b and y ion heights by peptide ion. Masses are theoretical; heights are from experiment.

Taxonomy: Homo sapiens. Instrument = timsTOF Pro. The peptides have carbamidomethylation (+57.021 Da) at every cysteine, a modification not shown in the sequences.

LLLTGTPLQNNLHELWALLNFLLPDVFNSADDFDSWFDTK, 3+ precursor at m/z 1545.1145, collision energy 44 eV
[510.256, 100] (y4),
[783.367, 81] (y6),
[1045.463, 9] (y8),
[1258.207, 89] (b22^2),
[1275.516, 46] (y10),
[1314.749, 61] (b23^2),
[1544.843, 9] (b14)

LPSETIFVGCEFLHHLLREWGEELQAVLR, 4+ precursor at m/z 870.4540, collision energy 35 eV
[211.144, 86] (b2),
[427.219, 31] (b4),
[528.266, 45] (b5),
[586.367, 53] (y5),
[641.350, 58] (b6),
[665.344, 43] (y11^2),
[815.900, 64] (b14^2),
[828.494, 27] (y7),
[887.487, 19] (b8),
[925.008, 100] (y15^2),
[993.537, 69] (y16^2),
[1123.613, 22] (y18^2),
[1296.661, 65] (y21^2)

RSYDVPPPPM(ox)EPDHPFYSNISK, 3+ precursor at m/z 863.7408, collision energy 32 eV
[347.229, 74] (y3),
[522.231, 62] (b4),
[546.777, 100] (y9^2),
[621.299, 56] (b5),
[652.817, 100] (y11^2),
[718.352, 59] (b6),
[815.405, 51] (b7),
[817.867, 14] (b14^2),
[866.393, 73] (b15^2),
[984.962, 49] (y17^2),
[1121.997, 56] (b19^2),
[1285.588, 41] (b11)